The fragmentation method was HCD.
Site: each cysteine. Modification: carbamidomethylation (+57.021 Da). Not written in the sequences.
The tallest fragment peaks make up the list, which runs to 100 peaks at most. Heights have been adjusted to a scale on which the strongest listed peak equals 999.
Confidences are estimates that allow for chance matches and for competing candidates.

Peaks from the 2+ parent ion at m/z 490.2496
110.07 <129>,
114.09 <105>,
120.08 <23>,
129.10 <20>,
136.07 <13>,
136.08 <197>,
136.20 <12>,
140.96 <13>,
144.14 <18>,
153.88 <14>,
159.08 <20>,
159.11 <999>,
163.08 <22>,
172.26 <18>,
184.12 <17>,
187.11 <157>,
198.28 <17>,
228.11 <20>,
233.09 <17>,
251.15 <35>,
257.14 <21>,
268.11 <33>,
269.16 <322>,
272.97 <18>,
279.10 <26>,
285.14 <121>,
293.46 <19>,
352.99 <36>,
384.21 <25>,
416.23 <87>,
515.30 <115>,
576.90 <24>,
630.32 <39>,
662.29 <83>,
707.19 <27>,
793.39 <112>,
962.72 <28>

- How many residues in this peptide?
  Length: 8 residues.

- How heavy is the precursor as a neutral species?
  A neutral mass of 978.485 Da follows from (m/z − 1.00728) × 2.

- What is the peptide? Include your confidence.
  SVYDVFHL
P(correct): 99%

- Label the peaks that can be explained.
  159.11: a2; 269.16: y2; 136.08: immonium Y; 187.11: b2; 110.07: immonium H; 285.14: internal FH; 515.30: y4; 793.39: y6; 114.09: y1-18; 416.23: y3; 630.32: y5; 251.15: y2-18; 279.10: internal YD; 384.21: internal VFH; 120.08: immonium F; 257.14: internal FH-28

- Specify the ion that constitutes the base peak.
  The signal at m/z 159.11 is annotated a2: the first 2 residues (SV), charge 1+, minus CO.

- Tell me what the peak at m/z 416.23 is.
  m/z 416.23 is y3: the last 3 residues (FHL), charge 1+.

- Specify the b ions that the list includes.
  b2.